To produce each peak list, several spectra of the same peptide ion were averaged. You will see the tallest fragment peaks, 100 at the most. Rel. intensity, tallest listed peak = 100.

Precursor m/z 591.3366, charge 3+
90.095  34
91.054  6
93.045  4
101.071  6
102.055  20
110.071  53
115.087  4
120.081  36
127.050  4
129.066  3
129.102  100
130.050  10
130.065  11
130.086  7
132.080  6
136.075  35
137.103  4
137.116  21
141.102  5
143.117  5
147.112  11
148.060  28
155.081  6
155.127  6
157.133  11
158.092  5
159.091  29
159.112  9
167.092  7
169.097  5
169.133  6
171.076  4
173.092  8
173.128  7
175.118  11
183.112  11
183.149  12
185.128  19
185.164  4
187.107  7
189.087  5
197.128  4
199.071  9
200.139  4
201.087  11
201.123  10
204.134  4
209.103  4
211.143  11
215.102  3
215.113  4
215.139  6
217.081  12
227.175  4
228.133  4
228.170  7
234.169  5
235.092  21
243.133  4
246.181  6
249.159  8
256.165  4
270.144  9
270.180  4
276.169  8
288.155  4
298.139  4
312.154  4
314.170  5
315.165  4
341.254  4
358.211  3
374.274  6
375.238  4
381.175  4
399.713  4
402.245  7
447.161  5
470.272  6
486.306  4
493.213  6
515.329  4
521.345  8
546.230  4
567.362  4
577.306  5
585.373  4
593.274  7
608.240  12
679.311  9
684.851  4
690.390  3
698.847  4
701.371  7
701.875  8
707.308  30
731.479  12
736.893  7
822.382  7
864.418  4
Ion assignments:
| m/z | ion |
|---|---|
| 147.11 | y1 |
| 246.18 | y2 |
| 374.27 | y3 |
| 521.35 | y4 |
| 731.48 | y6 |
| 228.17 | b2 |
| 341.25 | b3 |
| 129.10 | y1-H2O |
| 130.09 | y1-NH3 |
| 211.14 | b2-NH3 |
| 102.06 | imm(E) |
| 120.08 | imm(F) |
Candidate: VKIAEVDGNDPLFKVK
Certainty: high
Close rivals: none found
PTMs: none; Bonds covered: 7 of 15; Organism: Escherichia coli; Order not fixed by the main ion series: V1-K2, A4-D10, P11-L12

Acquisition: Source organism: Escherichia coli. Fragmented using HCD.